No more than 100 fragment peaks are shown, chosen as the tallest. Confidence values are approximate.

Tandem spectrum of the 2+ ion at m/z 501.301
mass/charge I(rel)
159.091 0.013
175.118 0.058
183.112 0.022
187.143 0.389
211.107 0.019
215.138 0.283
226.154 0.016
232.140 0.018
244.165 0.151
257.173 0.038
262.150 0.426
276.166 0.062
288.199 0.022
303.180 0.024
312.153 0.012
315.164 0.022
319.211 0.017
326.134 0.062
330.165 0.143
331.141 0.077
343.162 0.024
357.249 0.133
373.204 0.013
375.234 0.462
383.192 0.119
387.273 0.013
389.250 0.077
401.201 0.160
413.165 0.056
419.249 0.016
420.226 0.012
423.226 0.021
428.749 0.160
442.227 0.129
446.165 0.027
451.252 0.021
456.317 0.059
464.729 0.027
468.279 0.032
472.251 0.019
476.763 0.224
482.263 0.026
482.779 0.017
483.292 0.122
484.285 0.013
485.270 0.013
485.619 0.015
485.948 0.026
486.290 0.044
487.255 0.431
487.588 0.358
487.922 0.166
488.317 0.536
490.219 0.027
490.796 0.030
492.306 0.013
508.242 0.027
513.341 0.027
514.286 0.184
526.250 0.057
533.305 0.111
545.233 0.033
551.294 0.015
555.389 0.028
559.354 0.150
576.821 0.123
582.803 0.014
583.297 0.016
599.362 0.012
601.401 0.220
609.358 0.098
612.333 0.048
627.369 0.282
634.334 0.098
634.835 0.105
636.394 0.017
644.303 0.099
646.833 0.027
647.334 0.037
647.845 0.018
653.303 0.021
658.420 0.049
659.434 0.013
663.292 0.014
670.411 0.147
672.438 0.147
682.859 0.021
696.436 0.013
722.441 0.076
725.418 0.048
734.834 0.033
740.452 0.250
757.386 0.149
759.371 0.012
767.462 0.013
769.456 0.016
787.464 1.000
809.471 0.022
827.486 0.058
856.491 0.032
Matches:
1) TLDALILSR	near certain, 99%
PTMs: none; Formula: C44H80N12O14; Monoisotopic mass: 1000.5917 Da; Cleavages seen: 7 of 8; Precursor neutral mass: 1000.587 Da; Order not shown by the fragments: T1-L2
Fragment ions:
  175.118 y1
  187.143 a2
  215.138 b2
  262.150 y2
  312.153 b3-H2O
  330.165 b3
  373.204 a4
  375.234 y3
  383.192 b4-H2O
  401.201 b4
  486.290 a5
  488.317 y4
  514.286 b5
  601.401 y5
  609.358 b6-H2O
  627.369 b6
  672.438 y6
  722.441 b7-H2O
  740.452 b7
  769.456 y7-H2O
  787.464 y7
  809.471 b8-H2O
  827.486 b8

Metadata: The peptides come from proteins digested with trypsin. Note that the data were acquired on LTQ Orbitrap Velos with CID fragmentation.